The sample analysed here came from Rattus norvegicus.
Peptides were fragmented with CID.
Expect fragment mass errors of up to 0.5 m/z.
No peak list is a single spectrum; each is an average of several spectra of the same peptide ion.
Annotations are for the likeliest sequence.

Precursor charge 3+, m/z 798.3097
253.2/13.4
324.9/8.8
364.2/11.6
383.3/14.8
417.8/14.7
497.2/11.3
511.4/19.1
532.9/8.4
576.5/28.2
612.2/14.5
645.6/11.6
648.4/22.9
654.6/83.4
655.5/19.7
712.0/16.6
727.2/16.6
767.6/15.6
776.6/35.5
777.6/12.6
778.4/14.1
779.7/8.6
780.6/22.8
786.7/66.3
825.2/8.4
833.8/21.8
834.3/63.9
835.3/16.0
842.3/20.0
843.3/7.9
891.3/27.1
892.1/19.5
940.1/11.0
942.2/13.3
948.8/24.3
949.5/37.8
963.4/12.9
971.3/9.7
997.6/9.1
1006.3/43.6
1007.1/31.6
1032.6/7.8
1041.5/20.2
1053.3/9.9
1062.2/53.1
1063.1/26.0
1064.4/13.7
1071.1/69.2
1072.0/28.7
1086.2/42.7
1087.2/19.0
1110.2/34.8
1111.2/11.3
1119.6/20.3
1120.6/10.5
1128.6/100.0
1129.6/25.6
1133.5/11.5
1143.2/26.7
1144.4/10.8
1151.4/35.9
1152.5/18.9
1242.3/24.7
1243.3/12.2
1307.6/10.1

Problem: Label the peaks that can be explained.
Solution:
364.2,b6++
417.8,y7++ or y11+++
497.2,b4
532.9,y9++
576.5,y10++
612.2,b5
654.6,y12++
712.0,y13++
727.2,b6
776.6,y14++
833.8,y15++
834.3,y7
835.3,y7 iso1
842.3,b7
843.3,b7 iso1
891.3,y16++
942.2,b17++
948.8,y17++
963.4,y8
971.3,b8
1006.3,y18++ or b18++
1041.5,b19++
1064.4,y9
1071.1,y19++
1086.2,b9
1087.2,b9 iso1
1110.2,b20++
1128.6,y20++
1143.2,b10
1151.4,y10
1152.5,y10 iso1
1242.3,b11
1243.3,b11 iso1
1307.6,y12

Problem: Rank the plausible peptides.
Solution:
#1 HDEDDDDEDGVSTEGEHQAHR [very high]